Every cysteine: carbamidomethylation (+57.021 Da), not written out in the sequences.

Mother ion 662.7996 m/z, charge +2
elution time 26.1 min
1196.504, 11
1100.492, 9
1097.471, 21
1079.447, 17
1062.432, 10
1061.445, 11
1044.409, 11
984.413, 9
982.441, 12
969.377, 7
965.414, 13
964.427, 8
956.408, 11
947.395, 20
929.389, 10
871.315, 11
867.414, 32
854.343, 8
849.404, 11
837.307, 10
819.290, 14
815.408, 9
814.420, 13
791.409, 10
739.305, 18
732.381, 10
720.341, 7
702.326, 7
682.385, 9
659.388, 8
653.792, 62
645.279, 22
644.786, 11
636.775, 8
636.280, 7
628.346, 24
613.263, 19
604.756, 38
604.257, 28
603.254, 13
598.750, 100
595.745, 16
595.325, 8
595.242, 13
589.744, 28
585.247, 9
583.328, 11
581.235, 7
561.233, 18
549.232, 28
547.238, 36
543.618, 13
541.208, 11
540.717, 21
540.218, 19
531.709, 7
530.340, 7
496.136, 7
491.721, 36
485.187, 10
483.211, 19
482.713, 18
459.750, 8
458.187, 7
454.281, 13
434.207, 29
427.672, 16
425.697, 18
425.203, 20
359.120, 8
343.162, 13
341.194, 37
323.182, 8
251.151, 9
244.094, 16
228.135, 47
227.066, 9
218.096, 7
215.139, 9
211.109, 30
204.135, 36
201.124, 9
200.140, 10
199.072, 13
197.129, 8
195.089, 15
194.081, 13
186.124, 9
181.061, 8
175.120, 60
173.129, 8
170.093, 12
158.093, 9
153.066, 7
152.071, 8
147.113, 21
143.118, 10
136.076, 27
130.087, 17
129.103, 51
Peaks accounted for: no assignments
Top candidate: no peptide assigned
Precursor neutral mass: 1323.585 Da

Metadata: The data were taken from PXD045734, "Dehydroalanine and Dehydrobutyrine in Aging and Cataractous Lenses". Sample origin: Homo sapiens. Lens regions homogenized and split into water-soluble, urea-soluble and urea-insoluble fractions; reduced, alkylated, trypsin-digested, STAGE-tip cleaned; nanoLC C18 90-min gradient, Q Exactive Plus, data-dependent HCD MS/MS. Sample details: material: lens fiber cells; extract: urea-insoluble fraction. The protein sample was treated with trypsin for digestion. These are HCD spectra.